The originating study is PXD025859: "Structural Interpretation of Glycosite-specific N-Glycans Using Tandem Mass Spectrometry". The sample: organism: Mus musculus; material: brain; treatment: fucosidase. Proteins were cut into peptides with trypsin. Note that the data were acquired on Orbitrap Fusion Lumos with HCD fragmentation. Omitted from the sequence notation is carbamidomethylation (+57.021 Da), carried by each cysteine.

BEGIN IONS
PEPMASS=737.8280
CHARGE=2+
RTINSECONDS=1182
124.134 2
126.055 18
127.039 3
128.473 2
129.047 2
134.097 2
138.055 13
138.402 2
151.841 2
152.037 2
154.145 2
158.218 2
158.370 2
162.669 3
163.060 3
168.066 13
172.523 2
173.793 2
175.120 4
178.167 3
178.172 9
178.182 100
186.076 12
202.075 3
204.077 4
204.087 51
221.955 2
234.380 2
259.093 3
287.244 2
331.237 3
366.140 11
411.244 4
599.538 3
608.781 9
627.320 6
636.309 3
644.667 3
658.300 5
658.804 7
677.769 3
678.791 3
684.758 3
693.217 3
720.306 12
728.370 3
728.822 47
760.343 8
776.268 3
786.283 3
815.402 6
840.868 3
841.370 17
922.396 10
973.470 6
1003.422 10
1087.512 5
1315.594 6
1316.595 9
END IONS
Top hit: EEENGTSTSEHVR
Confidence: confident
Calculated mass: 1473.6332 Da; Mass error: +5.6 ppm; Bonds covered: 8 of 12; Protein: Ral GTPase-activating protein subunit alpha-1 (Ralgapa1, Q6GYP7); Location: 482-494
Assigned peaks:
  175.120 y1 +R
  411.244 y3 +HV
  627.320 y5 +SE
  728.370 y6 +T
  815.402 y7 +S
  973.470 y9 +GT
  1087.512 y10 +N
  608.781 y11 2+ +E
  259.093 b2 +EE
  728.822 precursor-H2O 2+